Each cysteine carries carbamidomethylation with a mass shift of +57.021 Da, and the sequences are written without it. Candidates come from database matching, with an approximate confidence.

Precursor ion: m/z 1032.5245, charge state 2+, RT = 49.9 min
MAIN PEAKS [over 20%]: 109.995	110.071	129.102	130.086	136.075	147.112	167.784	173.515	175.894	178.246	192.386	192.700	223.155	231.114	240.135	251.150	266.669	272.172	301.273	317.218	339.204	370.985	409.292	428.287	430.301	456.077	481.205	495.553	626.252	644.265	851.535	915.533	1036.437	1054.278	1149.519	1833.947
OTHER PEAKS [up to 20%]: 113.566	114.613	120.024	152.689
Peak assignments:
- 147.112: y1 +K
- 317.218: y3 +GL
- 430.301: y4 +L
- 915.533: y9
- 251.150: b2 +HL
- 481.205: b4 +DD
- 644.265: b5 +Y
- 1036.437: b8 +TQY
- 1149.519: b9 +L
- 129.102: y1-18
- 130.086: y1-17
- 851.535: y9-64
- 626.252: b5-18
- 223.155: a2
- 240.135: internal-PAA
- 339.204: internal-PAAV
- 110.071: immonium H
- 136.075: immonium Y
Best hit: HLDDYTQYLPAAVM[+15.9949]LGLK (good, 90%)
Modified residues: oxidation on M14
Chemical formula: C94H146N22O28S
Precursor mass error: -2.6 ppm
Explained intensity: 61%
Precursor neutral mass: 2063.034 Da
Residues the ladder does not order: H1-L2, T6-Y8, P10-M14, G16-L17

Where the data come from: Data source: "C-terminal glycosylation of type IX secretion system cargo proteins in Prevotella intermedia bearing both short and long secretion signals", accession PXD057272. Source species: Prevotella intermedia ATCC 25611 = DSM 20706. Experimental condition: strain: ATCC 25611; medium: brain-heart infusion and tryptic soy broth with hemin, vitamin K and cysteine; time: 24 h growth. Digestion: trypsin. Measured on Orbitrap Fusion Lumos.